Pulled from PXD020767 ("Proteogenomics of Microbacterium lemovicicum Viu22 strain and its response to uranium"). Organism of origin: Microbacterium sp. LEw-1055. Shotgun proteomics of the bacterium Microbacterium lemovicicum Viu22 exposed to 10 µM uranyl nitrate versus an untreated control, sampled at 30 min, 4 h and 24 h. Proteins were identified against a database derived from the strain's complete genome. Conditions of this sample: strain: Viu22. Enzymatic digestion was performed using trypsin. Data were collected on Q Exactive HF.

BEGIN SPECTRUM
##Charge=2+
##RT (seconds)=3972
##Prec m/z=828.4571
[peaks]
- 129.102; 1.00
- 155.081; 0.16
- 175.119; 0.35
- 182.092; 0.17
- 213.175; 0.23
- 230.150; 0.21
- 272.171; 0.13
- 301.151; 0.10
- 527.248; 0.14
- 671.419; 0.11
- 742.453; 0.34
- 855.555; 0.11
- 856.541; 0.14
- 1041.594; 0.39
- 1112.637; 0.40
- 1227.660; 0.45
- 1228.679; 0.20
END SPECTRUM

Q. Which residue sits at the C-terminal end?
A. R, that is, arginine.

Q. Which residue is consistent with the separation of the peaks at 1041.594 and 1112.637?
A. The two peaks differ by 71.043; this matches alanine (A), residue mass 71.037.

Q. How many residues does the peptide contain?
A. A total of 16 residues.

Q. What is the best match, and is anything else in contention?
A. QATKDAGEIAGLNVLR, probability 99%

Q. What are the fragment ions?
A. [(175.12, "y1"), (182.09, "b2-H2O"), (230.15, "int(TK)"), (301.15, "b3"), (527.25, "b5-NH3"), (671.42, "y6"), (742.45, "y7"), (1041.59, "y10"), (1112.64, "y11"), (1227.66, "y12")]

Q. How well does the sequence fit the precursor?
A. theoretical_mz=828.4574; error=-0.4 ppm.

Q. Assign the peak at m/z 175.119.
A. Peak m/z 175.119 -> y1: the last residue (R), charge 1+.

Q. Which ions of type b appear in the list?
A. b3.

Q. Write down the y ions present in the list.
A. y1, y6, y7, y10, y11 and y12.